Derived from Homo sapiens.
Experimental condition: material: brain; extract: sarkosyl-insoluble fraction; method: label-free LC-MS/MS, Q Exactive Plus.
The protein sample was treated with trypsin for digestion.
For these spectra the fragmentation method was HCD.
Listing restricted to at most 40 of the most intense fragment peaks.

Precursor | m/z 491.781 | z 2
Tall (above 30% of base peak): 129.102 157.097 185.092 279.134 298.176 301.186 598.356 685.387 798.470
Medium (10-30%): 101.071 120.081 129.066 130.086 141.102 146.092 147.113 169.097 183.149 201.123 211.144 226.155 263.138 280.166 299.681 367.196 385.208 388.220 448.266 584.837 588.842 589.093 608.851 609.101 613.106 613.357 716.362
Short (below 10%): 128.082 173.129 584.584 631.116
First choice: SPISPLSPGK (99%)
Mods: none
Monoisotopic mass: 981.5495 Da
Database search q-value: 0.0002
From protein: Protein piccolo (PCLO, Q9Y6V0)
Protein positions: 3625-3634
Taxon: Homo sapiens
Cleavage: one end was not made by the enzyme
Stretches of unproven order: P5-L6, P8-G9
Annotated peaks: 129.102 [y1-H2O]; 130.086 [y1-NH3]; 147.113 [y1]; 157.097 [a2]; 173.129 [int. IS-CO]; 183.149 [int. PI-CO]; 185.092 [b2]; 201.123 [int. IS]; 211.144 [int. PI]; 280.166 [b3-H2O]; 298.176 [b3]; 299.681 [y6(2+)]; 301.186 [y3]; 367.196 [b4-H2O]; 385.208 [b4]; 388.220 [y4]; 448.266 [y9(2+)]; 598.356 [y6]; 685.387 [y7]; 798.470 [y8]